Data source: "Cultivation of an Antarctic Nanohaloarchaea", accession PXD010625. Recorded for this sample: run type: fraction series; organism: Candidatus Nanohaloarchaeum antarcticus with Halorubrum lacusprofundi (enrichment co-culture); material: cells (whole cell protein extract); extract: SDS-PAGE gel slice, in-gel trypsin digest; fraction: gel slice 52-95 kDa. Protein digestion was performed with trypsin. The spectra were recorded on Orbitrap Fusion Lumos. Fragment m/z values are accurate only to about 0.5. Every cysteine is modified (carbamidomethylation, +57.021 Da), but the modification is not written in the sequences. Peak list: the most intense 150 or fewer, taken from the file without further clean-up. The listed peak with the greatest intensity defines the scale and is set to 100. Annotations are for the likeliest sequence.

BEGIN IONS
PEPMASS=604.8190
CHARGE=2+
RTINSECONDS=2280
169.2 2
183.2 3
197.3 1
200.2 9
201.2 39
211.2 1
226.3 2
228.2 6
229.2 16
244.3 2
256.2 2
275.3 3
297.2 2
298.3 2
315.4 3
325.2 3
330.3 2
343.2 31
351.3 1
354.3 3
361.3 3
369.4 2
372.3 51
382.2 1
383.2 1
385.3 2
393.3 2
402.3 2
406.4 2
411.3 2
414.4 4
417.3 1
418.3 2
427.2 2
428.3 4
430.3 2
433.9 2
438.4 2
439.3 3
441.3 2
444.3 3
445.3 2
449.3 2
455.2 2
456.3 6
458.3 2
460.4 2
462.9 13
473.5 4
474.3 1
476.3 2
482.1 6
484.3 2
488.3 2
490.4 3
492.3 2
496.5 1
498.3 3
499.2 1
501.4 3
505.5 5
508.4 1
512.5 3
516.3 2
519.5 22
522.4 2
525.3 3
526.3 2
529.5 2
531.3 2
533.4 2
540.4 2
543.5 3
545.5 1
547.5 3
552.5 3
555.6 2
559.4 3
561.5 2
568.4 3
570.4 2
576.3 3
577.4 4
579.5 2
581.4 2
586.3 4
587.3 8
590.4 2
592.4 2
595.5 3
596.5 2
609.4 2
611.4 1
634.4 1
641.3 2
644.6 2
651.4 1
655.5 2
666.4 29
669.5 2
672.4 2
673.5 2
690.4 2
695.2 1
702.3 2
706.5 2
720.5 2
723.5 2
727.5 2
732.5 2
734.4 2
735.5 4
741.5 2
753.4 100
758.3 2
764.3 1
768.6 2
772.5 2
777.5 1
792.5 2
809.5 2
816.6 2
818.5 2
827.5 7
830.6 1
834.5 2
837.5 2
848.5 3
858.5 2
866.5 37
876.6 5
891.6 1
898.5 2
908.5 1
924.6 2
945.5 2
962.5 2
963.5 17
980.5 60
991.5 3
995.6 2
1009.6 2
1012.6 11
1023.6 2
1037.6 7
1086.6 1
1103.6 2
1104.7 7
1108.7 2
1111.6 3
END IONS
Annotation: y3 +GAK = 275.3; y4 +P = 372.3; y5 +F = 519.5; y6 +F = 666.4; y7 +S = 753.4; y8 +L = 866.5; y9 +N = 980.5; b2 +DI = 229.2; b3 +N = 343.2; b4 +L = 456.3; b9 = 991.5; y2-H2O = 200.2; y4-H2O = 354.3; y7-H2O = 735.5; y8-H2O = 848.5; b3-H2O = 325.2; b4-NH3 = 439.3; b5-H2O = 525.3; a2 = 201.2; a4 = 428.3; a7 = 809.5; y9-NH3 or a9 = 963.5
Top hit: DINLSFFPGAK (99%)
Elemental formula: C57H85N13O16 | Calculated mass: 1207.6237 Da | Mass error: -0.2 ppm | Backbone bonds with an ion: 8 of 10 | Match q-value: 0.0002 | Measured neutral mass: 1207.623 Da